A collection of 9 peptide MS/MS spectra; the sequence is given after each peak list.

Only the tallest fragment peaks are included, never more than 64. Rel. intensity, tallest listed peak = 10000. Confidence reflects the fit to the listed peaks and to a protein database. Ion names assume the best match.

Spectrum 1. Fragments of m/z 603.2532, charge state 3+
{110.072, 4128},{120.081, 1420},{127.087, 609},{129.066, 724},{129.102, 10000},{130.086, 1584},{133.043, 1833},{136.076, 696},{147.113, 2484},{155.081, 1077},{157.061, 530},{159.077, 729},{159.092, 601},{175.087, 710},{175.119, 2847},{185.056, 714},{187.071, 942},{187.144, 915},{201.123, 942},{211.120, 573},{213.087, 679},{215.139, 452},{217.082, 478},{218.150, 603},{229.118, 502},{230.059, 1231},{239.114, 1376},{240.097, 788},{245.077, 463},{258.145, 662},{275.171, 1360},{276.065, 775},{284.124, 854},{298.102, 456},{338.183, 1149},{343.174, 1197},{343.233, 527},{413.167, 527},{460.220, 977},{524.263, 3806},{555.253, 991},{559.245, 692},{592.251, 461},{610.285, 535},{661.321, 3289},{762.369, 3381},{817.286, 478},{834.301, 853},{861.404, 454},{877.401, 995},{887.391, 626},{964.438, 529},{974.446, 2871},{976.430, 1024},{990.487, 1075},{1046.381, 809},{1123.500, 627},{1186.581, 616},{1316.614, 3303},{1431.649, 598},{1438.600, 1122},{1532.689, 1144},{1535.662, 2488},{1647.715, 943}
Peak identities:
110.072	immonium H
524.263	y3
762.369	y5
1316.614	y10
661.321	y4
974.446	y7
175.119	y1
133.043	a1
239.114	internal TH
343.174	internal DAR
338.183	y2
1532.689	y12
877.401	y6
1647.715	y13
187.071	internal DA
834.301	b7
1046.381	b9
276.065	b2
159.077	internal DA-CO
136.076	immonium Y
213.087	internal DP
159.092	immonium W
1431.649	y11
211.120	internal TH-CO
817.286	b7-NH3
217.082	internal DT
First choice: C(+57.02)DTDARDPDTHWYR (99%)
Chemical formula: C75H106N24O27S | Error: -0.1 ppm | Bond coverage: 11 of 13 | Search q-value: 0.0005 | Observed mass: 1806.738 Da

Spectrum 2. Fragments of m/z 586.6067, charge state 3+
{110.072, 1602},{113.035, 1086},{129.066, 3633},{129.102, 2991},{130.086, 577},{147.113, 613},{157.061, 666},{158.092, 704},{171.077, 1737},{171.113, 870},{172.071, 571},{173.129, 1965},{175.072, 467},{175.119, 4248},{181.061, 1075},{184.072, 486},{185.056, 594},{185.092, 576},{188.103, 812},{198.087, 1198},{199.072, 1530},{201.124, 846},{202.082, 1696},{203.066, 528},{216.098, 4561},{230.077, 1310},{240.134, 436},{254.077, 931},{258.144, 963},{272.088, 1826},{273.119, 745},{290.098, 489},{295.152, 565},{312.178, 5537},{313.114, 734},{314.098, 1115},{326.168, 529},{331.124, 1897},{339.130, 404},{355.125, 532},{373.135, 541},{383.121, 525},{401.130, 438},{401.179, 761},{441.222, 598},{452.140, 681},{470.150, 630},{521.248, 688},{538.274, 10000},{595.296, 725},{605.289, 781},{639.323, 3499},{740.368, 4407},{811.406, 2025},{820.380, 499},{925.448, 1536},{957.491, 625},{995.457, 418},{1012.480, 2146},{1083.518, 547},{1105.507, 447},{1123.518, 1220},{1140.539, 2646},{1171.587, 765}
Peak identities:
538.274	y4
312.178	y2
216.098	b2
740.368	y6
175.119	y1
129.066	internal GA
639.323	y5
1140.539	y11
1012.480	y9
811.406	y7
173.129	internal SI-CO
331.124	b3
272.088	internal DSS-H2O
202.082	internal SN
110.072	immonium H
925.448	y8
199.072	b2-NH3
230.077	internal ND
1123.518	y11-NH3
198.087	b2-H2O
314.098	b3-NH3
258.144	internal SIG
171.113	internal IG
201.124	internal SI
188.103	a2
273.119	internal ASN
313.114	b3-H2O
158.092	y1-NH3
521.248	y4-NH3
157.061	internal SS-H2O
441.222	y3
185.056	internal DS-H2O
295.152	y2-NH3
1083.518	y10
203.066	internal DS
290.098	internal DSS
184.072	internal SN-H2O
175.072	internal SS
401.130	b4-NH3
240.134	internal SIG-H2O
995.457	y9-NH3
First choice: TNDSSIGASNATTPEHR (99%)
Chemical formula: C69H112N24O30 | Error: +0.4 ppm | Bond coverage: 13 of 16 | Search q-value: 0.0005 | Observed mass: 1756.798 Da

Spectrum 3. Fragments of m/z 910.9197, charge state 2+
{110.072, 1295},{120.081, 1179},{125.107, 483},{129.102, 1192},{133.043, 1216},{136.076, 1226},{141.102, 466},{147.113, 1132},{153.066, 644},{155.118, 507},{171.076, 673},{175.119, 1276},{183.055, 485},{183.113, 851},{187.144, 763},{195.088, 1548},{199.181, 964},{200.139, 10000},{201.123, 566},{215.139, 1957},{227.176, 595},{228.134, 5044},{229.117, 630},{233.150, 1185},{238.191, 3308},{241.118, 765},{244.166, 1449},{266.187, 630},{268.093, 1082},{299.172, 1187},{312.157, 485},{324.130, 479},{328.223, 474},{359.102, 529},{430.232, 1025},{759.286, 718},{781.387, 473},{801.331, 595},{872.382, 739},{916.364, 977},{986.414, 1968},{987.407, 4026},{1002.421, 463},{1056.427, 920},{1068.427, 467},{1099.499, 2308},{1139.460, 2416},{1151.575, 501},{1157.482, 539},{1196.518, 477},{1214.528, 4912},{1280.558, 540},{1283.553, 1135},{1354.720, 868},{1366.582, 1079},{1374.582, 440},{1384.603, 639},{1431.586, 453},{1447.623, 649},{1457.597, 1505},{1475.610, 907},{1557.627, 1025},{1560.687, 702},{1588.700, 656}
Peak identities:
200.139	a2
228.134	b2
1214.528	b11
1099.499	b10
986.414	b9
215.139	y2-H2O
1457.597	b13-H2O
133.043	immonium C(cam)
299.172	b3
233.150	y2
199.181	internal LL-CO
1475.610	b13
1560.687	a14
1588.700	b14
229.117	internal DL
227.176	internal LL
201.123	internal DL-CO
1196.518	b11-H2O
328.223	y3-H2O
First choice: NIADGRDEDLDC(+57.02)TLLT (99%)
Chemical formula: C73H121N21O31S | Error: -0.5 ppm | Bond coverage: 7 of 15 | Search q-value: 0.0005 | Observed mass: 1819.825 Da

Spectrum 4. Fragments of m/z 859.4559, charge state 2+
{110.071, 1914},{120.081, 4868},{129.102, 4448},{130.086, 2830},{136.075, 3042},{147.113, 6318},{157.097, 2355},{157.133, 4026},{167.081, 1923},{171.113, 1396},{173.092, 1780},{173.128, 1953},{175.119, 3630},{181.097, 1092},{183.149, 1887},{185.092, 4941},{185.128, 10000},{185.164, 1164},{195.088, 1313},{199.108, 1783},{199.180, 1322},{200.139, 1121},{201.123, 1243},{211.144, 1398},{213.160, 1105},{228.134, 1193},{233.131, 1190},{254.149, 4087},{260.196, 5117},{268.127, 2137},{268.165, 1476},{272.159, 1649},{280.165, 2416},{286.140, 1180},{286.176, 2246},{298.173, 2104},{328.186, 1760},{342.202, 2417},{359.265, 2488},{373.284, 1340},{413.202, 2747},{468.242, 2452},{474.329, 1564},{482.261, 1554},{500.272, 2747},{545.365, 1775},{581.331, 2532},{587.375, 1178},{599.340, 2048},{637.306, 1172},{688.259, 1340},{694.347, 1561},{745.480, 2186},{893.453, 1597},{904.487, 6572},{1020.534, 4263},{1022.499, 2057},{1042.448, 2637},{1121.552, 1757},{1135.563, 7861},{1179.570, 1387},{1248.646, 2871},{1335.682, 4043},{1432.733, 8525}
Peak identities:
185.128	b2
1432.733	y13
1135.563	y10
147.113	y1
260.196	y2
185.092	internal PS
129.102	y1-H2O
1020.534	y9
254.149	internal SLA-H2O
1335.682	y12
157.133	a2
1248.646	y11
130.086	y1-NH3
413.202	internal PSID
1042.448	b10-H2O
157.097	internal PS-CO
286.176	b3
745.480	y7
268.127	internal TPS-H2O
173.128	internal SI-CO
167.081	internal PS-H2O
199.108	internal TP
173.092	internal AT
545.365	y5
272.159	internal SLA
474.329	y4
268.165	b3-H2O
171.113	internal TP-CO
373.284	y3
688.259	internal PSIDC(+57.02)D
201.123	internal SI
286.140	internal TPS
181.097	internal TP-H2O
First choice: LATPSIDC(+57.02)DSLATLLK (99%)
Chemical formula: C74H128N18O26S | Error: +0.3 ppm | Bond coverage: 12 of 15 | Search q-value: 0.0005 | Observed mass: 1716.897 Da

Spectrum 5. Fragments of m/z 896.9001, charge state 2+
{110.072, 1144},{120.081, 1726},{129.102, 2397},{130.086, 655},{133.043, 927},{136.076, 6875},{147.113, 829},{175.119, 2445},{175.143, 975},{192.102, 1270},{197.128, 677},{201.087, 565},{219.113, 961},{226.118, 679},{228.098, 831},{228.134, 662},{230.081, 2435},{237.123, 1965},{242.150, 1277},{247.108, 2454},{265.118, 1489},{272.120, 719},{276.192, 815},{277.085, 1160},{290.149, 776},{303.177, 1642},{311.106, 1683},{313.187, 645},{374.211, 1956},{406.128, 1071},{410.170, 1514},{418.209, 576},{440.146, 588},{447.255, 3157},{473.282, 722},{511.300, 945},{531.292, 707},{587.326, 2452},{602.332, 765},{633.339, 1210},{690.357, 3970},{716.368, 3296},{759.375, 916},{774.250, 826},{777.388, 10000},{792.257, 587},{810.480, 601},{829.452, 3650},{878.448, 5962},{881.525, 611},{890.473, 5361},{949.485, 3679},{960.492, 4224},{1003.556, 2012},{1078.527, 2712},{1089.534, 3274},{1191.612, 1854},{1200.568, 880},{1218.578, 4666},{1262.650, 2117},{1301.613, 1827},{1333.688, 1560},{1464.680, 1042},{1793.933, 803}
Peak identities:
136.076	immonium Y
1218.578	y11
960.492	y9
829.452	y8
716.368	y7
1089.534	y10
247.108	b2-H2O
587.326	y6
175.119	y1
237.123	a2
374.211	y4
1301.613	y12-CH4SO
303.177	y3
410.170	b3-H2O
265.118	b2
406.128	internal M(+15.99)EE
1464.680	y13-CH4SO
1200.568	y11-H2O
473.282	y5
228.134	internal VAG
440.146	internal YM(+15.99)E
First choice: YTYM(+15.99)EEMLENVAGAR (99%)
Chemical formula: C76H117N19O27S2 | Error: +2.7 ppm | Bond coverage: 11 of 14 | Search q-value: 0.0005 | Observed mass: 1791.786 Da

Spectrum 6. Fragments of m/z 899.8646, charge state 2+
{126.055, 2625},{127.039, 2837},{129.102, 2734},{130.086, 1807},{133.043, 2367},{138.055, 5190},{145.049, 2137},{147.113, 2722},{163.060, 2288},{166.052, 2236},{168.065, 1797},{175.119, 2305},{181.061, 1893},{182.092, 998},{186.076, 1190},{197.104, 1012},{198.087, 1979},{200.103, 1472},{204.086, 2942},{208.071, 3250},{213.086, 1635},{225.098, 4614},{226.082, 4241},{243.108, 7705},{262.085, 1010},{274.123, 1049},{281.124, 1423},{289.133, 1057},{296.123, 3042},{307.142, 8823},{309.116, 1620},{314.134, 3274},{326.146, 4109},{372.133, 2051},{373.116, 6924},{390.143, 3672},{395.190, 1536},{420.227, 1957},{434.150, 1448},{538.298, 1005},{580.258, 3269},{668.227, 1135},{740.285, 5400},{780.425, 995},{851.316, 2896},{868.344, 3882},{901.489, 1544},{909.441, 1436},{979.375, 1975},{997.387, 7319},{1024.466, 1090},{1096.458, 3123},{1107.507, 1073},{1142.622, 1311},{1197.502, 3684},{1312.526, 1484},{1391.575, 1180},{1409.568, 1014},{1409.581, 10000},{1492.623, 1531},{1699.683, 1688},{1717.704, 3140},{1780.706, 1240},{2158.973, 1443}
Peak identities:
1409.581	y11
307.142	y2
243.108	b2
997.387	y7
373.116	b3-NH3
740.285	y5
225.098	b2-H2O
226.082	b2-NH3
326.146	b3-CH4SO
868.344	y6
1197.502	y9
390.143	b3
314.134	internal PDT
580.258	y4
1096.458	y8
296.123	internal PDT-H2O
851.316	y6-NH3
129.102	y1-H2O
147.113	y1
133.043	immonium C(cam)
372.133	b3-H2O
979.375	y7-H2O
420.227	y3
130.086	y1-NH3
213.086	internal PD
1492.623	y12-CH4SO
1312.526	y10
434.150	internal C(+57.02)C(+57.02)L
1391.575	y11-H2O
289.133	y2-H2O
274.123	internal C(+57.02)L
262.085	internal NM(+15.99)
First choice: QNM(+15.99)PDTVEQC(+57.02)C(+57.02)LC(+57.02)K (99%)
Chemical formula: C69H115N21O27S4 | Error: -0.4 ppm | Bond coverage: 12 of 13 | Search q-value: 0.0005 | Observed mass: 1797.715 Da

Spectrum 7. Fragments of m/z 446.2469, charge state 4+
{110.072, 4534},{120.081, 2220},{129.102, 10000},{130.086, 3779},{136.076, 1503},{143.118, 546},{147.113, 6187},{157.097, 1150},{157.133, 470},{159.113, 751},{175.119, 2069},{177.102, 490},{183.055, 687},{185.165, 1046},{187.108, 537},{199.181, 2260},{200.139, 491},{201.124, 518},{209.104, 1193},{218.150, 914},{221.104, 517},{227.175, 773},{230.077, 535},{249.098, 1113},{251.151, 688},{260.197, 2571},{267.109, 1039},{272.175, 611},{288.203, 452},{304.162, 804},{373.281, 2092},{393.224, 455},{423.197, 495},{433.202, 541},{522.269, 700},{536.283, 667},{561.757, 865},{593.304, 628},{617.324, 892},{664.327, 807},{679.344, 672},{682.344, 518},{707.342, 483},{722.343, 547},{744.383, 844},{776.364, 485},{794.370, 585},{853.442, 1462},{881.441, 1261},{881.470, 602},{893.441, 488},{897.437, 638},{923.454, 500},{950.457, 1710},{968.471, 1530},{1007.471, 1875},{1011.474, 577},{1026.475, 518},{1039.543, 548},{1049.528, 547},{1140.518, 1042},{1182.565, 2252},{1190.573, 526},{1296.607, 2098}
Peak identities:
129.102	a2
147.113	y1
110.072	immonium H
130.086	y1-NH3
260.197	y2
199.181	internal IL-CO
1182.565	b11
1296.607	b12
373.281	y3
950.457	b9-H2O
968.471	b9
853.442	a8
881.441	b8
209.104	internal HA
157.097	b2
249.098	internal EH-H2O
267.109	internal EH
744.383	b7
227.175	internal IL
159.113	internal SV-CO
251.151	internal HL
536.283	b5
1049.528	b10-H2O
187.108	internal SV
230.077	internal DN
423.197	b4
First choice: GVEHLHAHSVDNILIK (99%)
Chemical formula: C79H128N24O23 | Error: +0.0 ppm | Bond coverage: 11 of 15 | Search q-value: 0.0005 | Observed mass: 1780.958 Da

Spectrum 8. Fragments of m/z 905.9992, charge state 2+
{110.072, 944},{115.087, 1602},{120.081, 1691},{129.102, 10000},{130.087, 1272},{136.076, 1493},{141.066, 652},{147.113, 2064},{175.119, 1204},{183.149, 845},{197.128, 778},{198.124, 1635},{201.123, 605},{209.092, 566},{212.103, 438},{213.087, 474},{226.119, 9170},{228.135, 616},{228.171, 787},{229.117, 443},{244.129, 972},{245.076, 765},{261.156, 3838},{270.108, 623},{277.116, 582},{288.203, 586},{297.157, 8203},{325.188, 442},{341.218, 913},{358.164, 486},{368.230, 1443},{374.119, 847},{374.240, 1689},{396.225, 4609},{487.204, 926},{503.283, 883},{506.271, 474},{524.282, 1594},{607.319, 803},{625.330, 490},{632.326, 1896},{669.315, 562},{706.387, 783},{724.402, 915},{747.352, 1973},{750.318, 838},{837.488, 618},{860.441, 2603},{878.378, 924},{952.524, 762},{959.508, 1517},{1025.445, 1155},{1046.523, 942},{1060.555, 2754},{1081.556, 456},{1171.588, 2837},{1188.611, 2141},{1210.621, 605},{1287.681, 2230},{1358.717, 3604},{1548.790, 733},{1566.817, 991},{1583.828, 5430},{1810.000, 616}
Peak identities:
129.102	y1-H2O
297.157	internal PQA
1583.828	y14
396.225	internal VPQA
261.156	y2
1358.717	y12
1171.588	y10-NH3
1060.555	y9
860.441	y7
1287.681	y11
1188.611	y10
147.113	y1
747.352	y6
632.326	y5
374.240	y3
524.282	internal PQAVQ
959.508	y8
130.087	y1-NH3
244.129	y2-NH3
487.204	internal IDEE
503.283	y4
374.119	internal DEE
228.171	b2
625.330	internal PQAVQT
358.164	internal IDE
325.188	internal VPQ
First choice: KVPQAVQTVIDEELNK (99%)
Chemical formula: C79H135N21O27 | Error: +0.1 ppm | Bond coverage: 13 of 15 | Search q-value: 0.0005 | Observed mass: 1809.984 Da

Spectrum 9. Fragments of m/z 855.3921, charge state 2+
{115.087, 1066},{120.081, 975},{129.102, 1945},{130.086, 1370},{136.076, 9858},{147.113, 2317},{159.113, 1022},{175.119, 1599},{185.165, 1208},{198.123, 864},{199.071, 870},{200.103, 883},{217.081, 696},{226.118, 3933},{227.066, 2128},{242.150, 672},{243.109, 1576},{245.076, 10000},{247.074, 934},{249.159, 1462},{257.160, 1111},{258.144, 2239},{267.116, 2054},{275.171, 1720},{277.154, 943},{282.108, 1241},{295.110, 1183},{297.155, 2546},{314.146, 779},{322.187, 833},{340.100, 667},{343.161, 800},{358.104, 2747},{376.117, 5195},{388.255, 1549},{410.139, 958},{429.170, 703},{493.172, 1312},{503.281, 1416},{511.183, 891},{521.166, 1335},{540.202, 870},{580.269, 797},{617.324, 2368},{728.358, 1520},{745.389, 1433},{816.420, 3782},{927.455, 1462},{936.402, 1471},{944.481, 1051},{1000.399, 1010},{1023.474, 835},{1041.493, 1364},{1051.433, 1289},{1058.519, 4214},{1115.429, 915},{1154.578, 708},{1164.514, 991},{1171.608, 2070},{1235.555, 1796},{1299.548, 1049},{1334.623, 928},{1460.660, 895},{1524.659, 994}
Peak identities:
245.076	b2
136.076	immonium Y
376.117	b3
1058.519	y9
816.420	y7
358.104	b3-H2O
617.324	y5
147.113	y1
258.144	y2-NH3
227.066	b2-H2O
1171.608	y10
267.116	internal MY-CO
129.102	y1-H2O
275.171	y2
243.109	internal NQ
388.255	y3
728.358	y6-NH3
249.159	internal YL-CO
927.455	y8-NH3
745.389	y6
503.281	y4
130.086	y1-NH3
1041.493	y9-NH3
521.166	b4-H2O
295.110	internal MY
257.160	y2-H2O
944.481	y8
410.139	internal DMY
277.154	internal YL
247.074	internal DM
200.103	internal QA
343.161	internal NDL
314.146	internal NQA
1154.578	y10-NH3
429.170	internal AQND
217.081	a2
242.150	internal LQ
First choice: EDMYLNQAQNDLQK (99%)
Chemical formula: C71H112N20O27S | Error: -1.8 ppm | Bond coverage: 12 of 13 | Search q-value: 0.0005 | Taxon: Spodoptera frugiperda | Observed mass: 1708.770 Da

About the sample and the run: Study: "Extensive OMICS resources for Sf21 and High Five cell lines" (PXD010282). The study covers Spodoptera frugiperda and Trichoplusia ni. The digest was prepared with trypsin. Fragments with a clear isotope pattern were recalculated as singly charged ions.